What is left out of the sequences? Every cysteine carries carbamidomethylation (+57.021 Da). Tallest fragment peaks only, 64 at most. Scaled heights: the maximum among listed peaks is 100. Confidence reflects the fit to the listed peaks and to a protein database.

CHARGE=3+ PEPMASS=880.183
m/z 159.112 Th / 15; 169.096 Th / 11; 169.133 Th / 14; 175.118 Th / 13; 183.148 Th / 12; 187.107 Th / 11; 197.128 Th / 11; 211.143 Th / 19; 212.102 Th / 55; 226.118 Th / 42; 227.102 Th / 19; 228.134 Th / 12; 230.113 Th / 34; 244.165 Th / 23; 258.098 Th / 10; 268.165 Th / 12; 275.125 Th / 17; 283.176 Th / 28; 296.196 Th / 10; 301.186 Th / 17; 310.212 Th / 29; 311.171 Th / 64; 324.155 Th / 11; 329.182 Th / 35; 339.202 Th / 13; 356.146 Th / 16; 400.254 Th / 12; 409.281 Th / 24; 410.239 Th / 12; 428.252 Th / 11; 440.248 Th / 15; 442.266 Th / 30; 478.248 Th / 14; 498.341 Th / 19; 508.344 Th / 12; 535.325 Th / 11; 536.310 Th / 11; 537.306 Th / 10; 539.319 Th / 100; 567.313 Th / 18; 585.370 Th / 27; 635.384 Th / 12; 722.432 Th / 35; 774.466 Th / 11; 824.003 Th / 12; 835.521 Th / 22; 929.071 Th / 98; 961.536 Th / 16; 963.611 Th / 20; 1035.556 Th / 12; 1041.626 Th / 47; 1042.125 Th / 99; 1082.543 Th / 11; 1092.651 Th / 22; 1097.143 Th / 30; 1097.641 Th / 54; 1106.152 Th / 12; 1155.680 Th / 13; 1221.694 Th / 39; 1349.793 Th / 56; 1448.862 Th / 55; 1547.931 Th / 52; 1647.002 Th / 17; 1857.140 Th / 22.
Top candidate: AASVVQ[Deamidated]PQPLVVVKEEKIHSPIIR
Estimated confidence: 60%
Lower-ranked matches: AASVVQPQ[Deamidated]PLVVVKEEKIHSPIIR [40%]
Localization is not certain.
Source protein: Bromodomain-containing protein 4 (BRD4, O60885); Taxon: Homo sapiens
Marked peaks (top candidate):
m/z 159.112 Th / 15 "int(SV-28)"; 169.096 Th / 11 "int(SV-18)"; 169.133 Th / 14 "unknown"; 175.118 Th / 13 "y1"; 183.148 Th / 12 "int(PL-28)"; 187.107 Th / 11 "int(SV)"; 197.128 Th / 11 "unknown"; 211.143 Th / 19 "int(PL)"; 212.102 Th / 55 "b3-18"; 226.118 Th / 42 "int(PQ)"; 227.102 Th / 19 "int(Q[Deamidated]P)"; 228.134 Th / 12 "unknown"; 230.113 Th / 34 "b3"; 244.165 Th / 23 "unknown"; 258.098 Th / 10 "unknown"; 268.165 Th / 12 "unknown"; 275.125 Th / 17 "unknown"; 283.176 Th / 28 "unknown"; 296.196 Th / 10 "unknown"; 301.186 Th / 17 "a4"; 310.212 Th / 29 "int(PLV)"; 311.171 Th / 64 "b4-18"; 324.155 Th / 11 "unknown"; 329.182 Th / 35 "b4"; 339.202 Th / 13 "int(QPL)"; 356.146 Th / 16 "unknown"; 400.254 Th / 12 "a5"; 409.281 Th / 24 "int(PLVV)"; 410.239 Th / 12 "b5-18"; 428.252 Th / 11 "b5"; 440.248 Th / 15 "unknown"; 442.266 Th / 30 "unknown"; 478.248 Th / 14 "unknown"; 498.341 Th / 19 "y4"; 508.344 Th / 12 "unknown"; 535.325 Th / 11 "int(PQPLV)"; 536.310 Th / 11 "unknown"; 537.306 Th / 10 "unknown"; 539.319 Th / 100 "unknown"; 567.313 Th / 18 "unknown"; 585.370 Th / 27 "y5"; 635.384 Th / 12 "unknown"; 722.432 Th / 35 "y6"; 774.466 Th / 11 "y13^2"; 824.003 Th / 12 "y14^2"; 835.521 Th / 22 "y7"; 929.071 Th / 98 "y16^2"; 961.536 Th / 16 "unknown"; 963.611 Th / 20 "y8"; 1035.556 Th / 12 "unknown"; 1041.626 Th / 47 "y18^2"; 1042.125 Th / 99 "y18^2 iso1"; 1082.543 Th / 11 "unknown"; 1092.651 Th / 22 "y9"; 1097.143 Th / 30 "y19-18^2"; 1097.641 Th / 54 "y19-17^2"; 1106.152 Th / 12 "y19^2"; 1155.680 Th / 13 "y20^2"; 1221.694 Th / 39 "y10"; 1349.793 Th / 56 "y11"; 1448.862 Th / 55 "y12"; 1547.931 Th / 52 "y13"; 1647.002 Th / 17 "y14"; 1857.140 Th / 22 "y16".

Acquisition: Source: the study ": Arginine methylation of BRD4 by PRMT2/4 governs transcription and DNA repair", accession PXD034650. Sample species: Homo sapiens. Sample conditions: strain: HEK293T; material: Myc-BRD4 immunoprecipitate gel band; genotype: overexpression of Myc-BRD4. Digested with trypsin. Instrument: Orbitrap Fusion Lumos (fragmentation by HCD).